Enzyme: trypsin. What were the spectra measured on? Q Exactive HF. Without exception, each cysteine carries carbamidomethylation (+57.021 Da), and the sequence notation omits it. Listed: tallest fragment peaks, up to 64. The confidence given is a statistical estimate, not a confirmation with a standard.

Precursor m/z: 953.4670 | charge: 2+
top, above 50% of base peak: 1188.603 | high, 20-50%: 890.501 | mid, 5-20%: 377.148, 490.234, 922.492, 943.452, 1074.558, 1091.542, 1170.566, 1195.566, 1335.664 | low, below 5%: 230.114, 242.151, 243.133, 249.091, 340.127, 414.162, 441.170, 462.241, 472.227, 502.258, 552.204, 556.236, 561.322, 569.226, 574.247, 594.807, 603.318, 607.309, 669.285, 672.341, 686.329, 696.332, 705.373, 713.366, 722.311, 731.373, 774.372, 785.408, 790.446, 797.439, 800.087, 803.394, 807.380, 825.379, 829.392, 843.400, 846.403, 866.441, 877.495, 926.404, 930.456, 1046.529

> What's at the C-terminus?
L/I (leucine or isoleucine).

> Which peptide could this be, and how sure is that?
* TM[Oxidation]QLLQETVQGNGETQL, high, 99%

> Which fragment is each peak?
230.11: internal-TQ, 242.15: y2-H2O, 243.13: y2-NH3, 249.09: b2, 377.15: b3, 462.24: a4, 472.23: b4-H2O, 490.23: b4, 603.32: b5, 713.37: b6-H2O, 731.37: b6, 843.40: b7-NH3, 846.40: y8, 943.45: b8-H2O, 1046.53: y10, 1170.57: b10-H2O, 1188.60: b10